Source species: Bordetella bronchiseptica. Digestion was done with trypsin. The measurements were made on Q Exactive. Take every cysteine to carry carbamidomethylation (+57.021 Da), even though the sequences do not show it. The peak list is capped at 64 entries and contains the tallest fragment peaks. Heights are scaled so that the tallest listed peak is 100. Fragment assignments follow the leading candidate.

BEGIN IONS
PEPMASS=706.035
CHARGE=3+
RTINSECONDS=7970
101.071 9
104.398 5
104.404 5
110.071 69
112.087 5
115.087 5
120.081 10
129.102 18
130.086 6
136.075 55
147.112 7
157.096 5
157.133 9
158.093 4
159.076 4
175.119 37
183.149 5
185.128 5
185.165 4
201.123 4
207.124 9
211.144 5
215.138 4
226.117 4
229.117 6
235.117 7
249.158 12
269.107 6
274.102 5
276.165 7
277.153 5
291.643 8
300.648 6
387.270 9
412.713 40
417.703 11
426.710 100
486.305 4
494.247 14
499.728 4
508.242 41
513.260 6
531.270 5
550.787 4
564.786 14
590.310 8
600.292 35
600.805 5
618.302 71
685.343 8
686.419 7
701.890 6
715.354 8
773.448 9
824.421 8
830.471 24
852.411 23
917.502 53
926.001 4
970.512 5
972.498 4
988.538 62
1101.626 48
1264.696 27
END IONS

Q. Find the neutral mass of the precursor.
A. Using (m/z − 1.00728) × 3, the mass is 2115.083 Da.

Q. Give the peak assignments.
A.
- 175.12: y1 +R
- 387.27: y3 +VL
- 686.42: y6 +GLE
- 773.45: y7 +S
- 830.47: y8 +G
- 917.50: y9 +S
- 988.54: y10 +A
- 1101.63: y11 +L
- 1264.70: y12 +Y
- 531.27: b5
- 618.30: b6 +S
- 715.35: b7 +P
- 852.41: b8 +H
- 426.71: b8++
- 508.24: b9++ +Y
- 564.79: b10++ +L
- 158.09: y1-NH3
- 513.26: b5-H2O
- 300.65: b6-H2O++
- 417.70: b8-H2O++
- 499.73: b9-NH3++
- 590.31: a6
- 824.42: a8
- 157.13: int. LA-CO
- 159.08: int. AS
- 185.13: int. LA
- 201.12: int. EV-CO
- 207.12: int. PH-CO
- 229.12: int. EV
- 235.12: int. PH
- 249.16: int. YL-CO
- 277.15: int. YL
- 110.07: immonium H
- 112.09: immonium R-NH3
- 136.08: immonium Y

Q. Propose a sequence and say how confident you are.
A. RGMVSSPHYLASGSGLEVLR [0.99]

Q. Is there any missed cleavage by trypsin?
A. The missed-cleavage count is 1, with no cut after R1.

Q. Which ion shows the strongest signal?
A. The peak at m/z 426.710 comes from b8++, that is, the first 8 residues (RGMVSSPH), charge 2+.

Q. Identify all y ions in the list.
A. y1, y3, y6, y7, y8, y9, y10, y11 and y12.